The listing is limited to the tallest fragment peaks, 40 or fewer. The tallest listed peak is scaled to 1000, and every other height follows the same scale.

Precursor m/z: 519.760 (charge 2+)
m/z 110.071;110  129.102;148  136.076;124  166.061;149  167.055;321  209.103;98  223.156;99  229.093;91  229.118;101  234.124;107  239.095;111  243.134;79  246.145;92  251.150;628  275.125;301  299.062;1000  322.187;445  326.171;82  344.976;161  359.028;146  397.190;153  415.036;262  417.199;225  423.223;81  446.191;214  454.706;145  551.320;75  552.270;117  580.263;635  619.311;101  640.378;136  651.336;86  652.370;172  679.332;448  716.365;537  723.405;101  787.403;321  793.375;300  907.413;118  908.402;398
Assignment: HHAAYVNNL (confident, 99%)
Elemental formula: C46H67N15O13
Monoisotopic mass: 1037.5043 Da
Intensity explained: 32%
Backbone bonds with an ion: 6 of 8
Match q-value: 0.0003
Taxon: Homo sapiens
Observed mass: 1037.505 Da
Peak annotations:
246.145 y2
275.125 b2
417.199 b4
209.103 b4++
580.263 b5
679.332 b6
793.375 b7
397.190 b7++
907.413 b8
229.118 y2-NH3
552.270 a5
651.336 a6
110.071 Imm-H
136.076 Imm-Y

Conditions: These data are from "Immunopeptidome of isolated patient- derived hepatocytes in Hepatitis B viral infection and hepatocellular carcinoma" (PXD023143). Material from Homo sapiens was analysed. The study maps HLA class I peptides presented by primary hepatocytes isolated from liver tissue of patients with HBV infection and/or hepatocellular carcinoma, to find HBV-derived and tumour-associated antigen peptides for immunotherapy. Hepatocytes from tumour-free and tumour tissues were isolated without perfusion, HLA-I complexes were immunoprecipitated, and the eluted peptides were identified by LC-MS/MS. Recorded for this sample: extract: HLA-I bound peptides (immunoprecipitation). Take into account that no protease digestion was applied to these peptides. Instrument = Orbitrap Fusion Lumos; fragmentation = HCD.